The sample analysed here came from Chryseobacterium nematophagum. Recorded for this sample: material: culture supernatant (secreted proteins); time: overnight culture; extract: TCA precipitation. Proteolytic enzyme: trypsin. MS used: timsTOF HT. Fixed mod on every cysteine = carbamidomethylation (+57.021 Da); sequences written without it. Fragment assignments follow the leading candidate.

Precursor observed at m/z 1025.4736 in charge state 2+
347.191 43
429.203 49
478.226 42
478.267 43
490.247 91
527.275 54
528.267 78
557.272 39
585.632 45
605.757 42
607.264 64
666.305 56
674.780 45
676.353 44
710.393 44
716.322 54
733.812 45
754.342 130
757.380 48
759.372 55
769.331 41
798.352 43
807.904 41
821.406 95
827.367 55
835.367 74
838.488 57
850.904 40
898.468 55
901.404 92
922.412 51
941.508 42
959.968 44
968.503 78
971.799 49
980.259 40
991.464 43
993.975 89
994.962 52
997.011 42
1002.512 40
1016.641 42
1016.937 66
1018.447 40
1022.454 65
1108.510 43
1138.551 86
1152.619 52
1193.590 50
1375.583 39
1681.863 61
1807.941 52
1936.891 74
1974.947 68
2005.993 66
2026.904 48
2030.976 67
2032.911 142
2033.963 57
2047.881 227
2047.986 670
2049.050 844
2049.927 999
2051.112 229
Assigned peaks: 478.226 (y4), 607.264 (y5), 754.342 (y6), 901.404 (y7), 1375.583 (y11), 429.203 (b4), 528.267 (b5), 835.367 (b7), 922.412 (b8), 1018.447 (b9-H2O), 1016.937 (prec-NH3^2+), 2049.927 (prec)
What it could be:
1) IEGEVFCSNLFFEDSTR [0.90]
Mods: only the fixed ones | Calculated mass: 2048.9150 Da | Mass error: +8.6 ppm | Bond coverage: 9 of 16 | Precursor neutral mass: 2048.933 Da | Order taken from the database: I1-E4, N9-L10, D14-R17